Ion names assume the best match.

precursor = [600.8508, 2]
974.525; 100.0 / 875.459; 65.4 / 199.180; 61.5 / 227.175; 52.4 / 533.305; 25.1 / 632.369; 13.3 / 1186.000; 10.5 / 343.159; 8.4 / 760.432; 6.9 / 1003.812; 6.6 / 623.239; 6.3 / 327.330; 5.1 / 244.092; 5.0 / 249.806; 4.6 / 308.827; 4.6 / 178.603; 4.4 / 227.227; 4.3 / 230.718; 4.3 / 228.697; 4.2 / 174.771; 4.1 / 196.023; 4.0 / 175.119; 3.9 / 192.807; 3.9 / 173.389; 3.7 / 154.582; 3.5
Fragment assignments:
| m/z | ion |
|---|---|
| 175.119 | y1 |
| 533.305 | y5 |
| 632.369 | y6 |
| 760.432 | y7 |
| 875.459 | y8 |
| 974.525 | y9 |
| 227.175 | b2 |
| 199.180 | a2 |
| 244.092 | DQ internal |
| 343.159 | VDQ internal |
Top candidate: ILVDQVTGISR
Assignment confidence: 0.99
Formula: C52H93N15O17
Calculated monoisotopic mass: 1199.6874 Da
Mass error: -0.3 ppm
Bond coverage: 6 of 10
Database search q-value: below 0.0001
From protein: ELAV-like protein 2 (Elavl2, Q60899)
Position in protein: 156-166
Organism: Mus musculus
Neutral mass: 1199.687 Da
Order taken from the database: T7-S10

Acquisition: Source species: Mus musculus. Experimental condition: material: RNA pull-down eluate from differentiated neuronal cell lysate; extract: desthiobiotinylated RNA affinity purification. Enzymatic digestion was performed using trypsin. Source instrument: Q Exactive HF. Charge deconvolution was applied to those fragments whose charge was readable.